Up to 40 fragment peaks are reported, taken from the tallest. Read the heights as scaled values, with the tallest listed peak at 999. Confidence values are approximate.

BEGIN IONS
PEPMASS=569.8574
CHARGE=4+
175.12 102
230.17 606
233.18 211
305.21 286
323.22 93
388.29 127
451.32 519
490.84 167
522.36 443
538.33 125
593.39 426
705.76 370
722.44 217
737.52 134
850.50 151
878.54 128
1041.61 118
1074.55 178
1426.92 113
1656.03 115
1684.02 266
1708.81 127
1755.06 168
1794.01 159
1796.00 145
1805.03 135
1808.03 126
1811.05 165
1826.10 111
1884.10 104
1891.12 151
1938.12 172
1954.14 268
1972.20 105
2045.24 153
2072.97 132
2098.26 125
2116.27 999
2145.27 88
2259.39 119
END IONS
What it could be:
1. [+304.2071]-K[+304.2071]K[+304.2071]QEQEAAK[+304.2071]: almost certain
Elemental formula: C76[13C]28H178N18[15N]8O28; Theoretical neutral mass: 2275.4006 Da; Precursor mass error: -0.0 ppm; Matched intensity: 35%; Bond coverage: 6 of 8; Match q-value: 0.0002; From protein: Cysteine--tRNA ligase, cytoplasmic (Cars1, Q9ER72); Protein's organism: Mus musculus; Neutral mass: 2275.400 Da; Order not fixed by the main ion series: K2-E4
Matched peaks:
451.32 → y(1)
522.36 → y(2)
593.39 → y(3)
722.44 → y(4)
850.50 → y(5)
737.52 → b(1)
1426.92 → b(4)
1684.02 → b(6)
1755.06 → b(7)
1826.10 → b(8)
1656.03 → a(6)
305.21 → cleaved tag

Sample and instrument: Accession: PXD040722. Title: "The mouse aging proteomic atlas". Sampled organism(s): Mus musculus. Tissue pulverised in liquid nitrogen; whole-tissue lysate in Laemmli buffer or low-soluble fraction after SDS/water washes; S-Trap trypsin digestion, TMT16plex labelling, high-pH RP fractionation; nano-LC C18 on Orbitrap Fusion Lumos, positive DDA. Sample conditions: strain: C57BL/6J; genotype: wild type; mixed in run: ages 6, 15, 24 and 30 months. Protein digestion was performed with trypsin. Instrument used: Orbitrap Fusion Lumos.